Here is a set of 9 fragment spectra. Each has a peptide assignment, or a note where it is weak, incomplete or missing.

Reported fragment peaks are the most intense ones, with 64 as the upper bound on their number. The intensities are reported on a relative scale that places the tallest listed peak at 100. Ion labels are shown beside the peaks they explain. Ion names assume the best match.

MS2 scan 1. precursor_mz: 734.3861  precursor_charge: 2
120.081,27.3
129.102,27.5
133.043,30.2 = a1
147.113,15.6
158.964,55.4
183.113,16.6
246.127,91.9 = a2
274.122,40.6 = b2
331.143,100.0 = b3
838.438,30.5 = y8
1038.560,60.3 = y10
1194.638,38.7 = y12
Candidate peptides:
* C[Carbamidomethyl]LGVTVSGGVYISR (probable, 90%)
Taxon: Rattus norvegicus

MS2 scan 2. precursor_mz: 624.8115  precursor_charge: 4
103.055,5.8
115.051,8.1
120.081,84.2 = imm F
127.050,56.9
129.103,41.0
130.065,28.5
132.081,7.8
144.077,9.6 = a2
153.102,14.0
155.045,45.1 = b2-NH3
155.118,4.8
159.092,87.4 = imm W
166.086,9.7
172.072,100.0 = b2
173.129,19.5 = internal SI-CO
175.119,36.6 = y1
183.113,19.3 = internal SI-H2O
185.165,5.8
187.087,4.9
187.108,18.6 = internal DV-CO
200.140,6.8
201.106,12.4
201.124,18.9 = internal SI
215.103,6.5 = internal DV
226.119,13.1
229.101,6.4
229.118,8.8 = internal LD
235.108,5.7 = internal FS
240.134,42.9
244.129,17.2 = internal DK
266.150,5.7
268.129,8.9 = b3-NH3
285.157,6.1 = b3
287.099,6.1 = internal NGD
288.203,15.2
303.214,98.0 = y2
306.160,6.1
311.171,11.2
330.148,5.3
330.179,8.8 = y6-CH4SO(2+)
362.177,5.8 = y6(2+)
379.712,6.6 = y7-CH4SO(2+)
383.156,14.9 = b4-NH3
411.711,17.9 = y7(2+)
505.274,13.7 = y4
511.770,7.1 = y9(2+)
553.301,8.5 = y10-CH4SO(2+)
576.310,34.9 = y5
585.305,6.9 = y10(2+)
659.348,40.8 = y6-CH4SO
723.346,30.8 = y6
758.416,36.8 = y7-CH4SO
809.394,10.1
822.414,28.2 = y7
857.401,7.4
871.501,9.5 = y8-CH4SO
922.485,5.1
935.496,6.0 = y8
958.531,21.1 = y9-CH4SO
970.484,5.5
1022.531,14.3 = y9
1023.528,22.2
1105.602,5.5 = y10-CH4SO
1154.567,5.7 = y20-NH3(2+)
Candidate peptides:
* GNLDVDKLNGDWFSIVM[Oxidation]ASDKR (confident, 99%)

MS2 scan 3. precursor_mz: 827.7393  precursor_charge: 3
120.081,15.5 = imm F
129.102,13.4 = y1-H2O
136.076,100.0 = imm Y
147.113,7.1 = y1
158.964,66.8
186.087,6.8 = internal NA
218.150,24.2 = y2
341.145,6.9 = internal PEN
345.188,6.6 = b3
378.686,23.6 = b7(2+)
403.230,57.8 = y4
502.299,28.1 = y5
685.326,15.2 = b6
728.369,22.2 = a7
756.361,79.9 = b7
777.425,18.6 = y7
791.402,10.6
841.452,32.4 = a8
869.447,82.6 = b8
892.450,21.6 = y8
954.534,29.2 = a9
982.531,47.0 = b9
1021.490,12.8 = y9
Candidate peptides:
* TSRPENAIIYSNNEDFQVGQAK (confident, 99%)
Taxon: Rattus norvegicus

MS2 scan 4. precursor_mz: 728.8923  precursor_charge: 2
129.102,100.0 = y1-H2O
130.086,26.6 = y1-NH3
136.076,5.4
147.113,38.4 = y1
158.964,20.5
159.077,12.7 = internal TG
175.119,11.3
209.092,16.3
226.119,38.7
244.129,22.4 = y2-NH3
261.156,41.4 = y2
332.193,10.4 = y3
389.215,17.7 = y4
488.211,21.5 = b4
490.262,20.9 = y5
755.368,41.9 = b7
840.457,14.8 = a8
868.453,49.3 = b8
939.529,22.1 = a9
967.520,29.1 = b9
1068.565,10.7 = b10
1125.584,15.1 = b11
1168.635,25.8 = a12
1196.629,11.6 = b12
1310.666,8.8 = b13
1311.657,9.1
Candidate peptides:
* [Acetyl]-SSDRPVALVTGANK (confident, 99%)

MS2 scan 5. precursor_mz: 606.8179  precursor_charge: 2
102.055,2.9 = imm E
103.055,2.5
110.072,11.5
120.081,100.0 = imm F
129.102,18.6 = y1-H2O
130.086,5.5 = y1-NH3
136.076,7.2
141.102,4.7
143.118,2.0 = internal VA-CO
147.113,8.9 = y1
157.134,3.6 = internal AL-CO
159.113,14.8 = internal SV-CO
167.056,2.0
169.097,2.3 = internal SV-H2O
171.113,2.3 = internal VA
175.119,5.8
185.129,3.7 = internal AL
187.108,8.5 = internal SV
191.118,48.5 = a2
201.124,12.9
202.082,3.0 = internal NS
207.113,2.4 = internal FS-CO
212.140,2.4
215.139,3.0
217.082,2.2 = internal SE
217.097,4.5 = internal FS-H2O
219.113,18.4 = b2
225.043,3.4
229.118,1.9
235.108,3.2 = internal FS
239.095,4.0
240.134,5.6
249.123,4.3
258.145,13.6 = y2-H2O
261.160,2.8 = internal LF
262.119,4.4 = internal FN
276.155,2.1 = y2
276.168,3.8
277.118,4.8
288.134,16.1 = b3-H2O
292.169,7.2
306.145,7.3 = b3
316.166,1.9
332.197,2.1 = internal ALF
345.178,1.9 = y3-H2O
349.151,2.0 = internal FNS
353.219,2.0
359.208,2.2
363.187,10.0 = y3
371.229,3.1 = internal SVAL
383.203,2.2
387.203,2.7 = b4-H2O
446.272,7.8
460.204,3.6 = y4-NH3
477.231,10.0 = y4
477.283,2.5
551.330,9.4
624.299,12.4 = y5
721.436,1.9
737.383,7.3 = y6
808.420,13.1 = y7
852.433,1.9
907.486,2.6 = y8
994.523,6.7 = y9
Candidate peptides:
* AFSVALFNSEK (confident, 99%)

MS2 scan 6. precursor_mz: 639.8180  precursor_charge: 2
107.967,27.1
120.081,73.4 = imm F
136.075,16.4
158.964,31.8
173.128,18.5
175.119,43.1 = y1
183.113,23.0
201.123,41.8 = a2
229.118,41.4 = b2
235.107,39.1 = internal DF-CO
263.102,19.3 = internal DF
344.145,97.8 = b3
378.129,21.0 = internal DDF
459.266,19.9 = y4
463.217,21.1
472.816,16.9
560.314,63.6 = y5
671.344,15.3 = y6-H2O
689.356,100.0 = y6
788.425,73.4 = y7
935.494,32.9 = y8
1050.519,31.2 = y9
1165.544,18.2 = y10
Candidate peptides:
* LDDFVETGNIR (confident, 99%)
Taxon: Rattus norvegicus

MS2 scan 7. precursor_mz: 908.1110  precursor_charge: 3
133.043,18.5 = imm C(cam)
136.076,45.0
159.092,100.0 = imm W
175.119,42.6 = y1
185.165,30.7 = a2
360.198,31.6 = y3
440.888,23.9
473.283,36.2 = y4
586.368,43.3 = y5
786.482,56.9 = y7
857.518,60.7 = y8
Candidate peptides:
* VLWLGDC[Carbamidomethyl]DVTDSGC[Carbamidomethyl]SSLATVLLANR (probable, 90%)
Taxon: Rattus norvegicus

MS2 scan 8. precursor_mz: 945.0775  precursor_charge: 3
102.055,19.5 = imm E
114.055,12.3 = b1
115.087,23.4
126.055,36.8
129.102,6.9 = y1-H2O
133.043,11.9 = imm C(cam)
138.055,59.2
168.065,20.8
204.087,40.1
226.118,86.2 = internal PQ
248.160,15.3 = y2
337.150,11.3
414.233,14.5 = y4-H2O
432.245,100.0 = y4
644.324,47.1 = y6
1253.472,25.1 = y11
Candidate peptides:
* [Acetyl]-AEPQPASSGLTDEAALSC[Carbamidomethyl]C[Carbamidomethyl]SDPDPSTK (possible, 60%)

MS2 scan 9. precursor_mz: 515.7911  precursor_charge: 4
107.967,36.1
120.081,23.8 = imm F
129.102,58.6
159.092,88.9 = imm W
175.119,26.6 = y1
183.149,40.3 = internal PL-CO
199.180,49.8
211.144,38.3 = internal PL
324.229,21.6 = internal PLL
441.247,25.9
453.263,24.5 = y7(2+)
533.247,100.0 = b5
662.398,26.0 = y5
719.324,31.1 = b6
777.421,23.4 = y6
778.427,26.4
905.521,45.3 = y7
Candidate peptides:
* GRGFDWPLLIKDFNLLR (probable, 90%)
Taxon: Rattus norvegicus

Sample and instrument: The biological material was derived from Rattus norvegicus. enzyme=trypsin.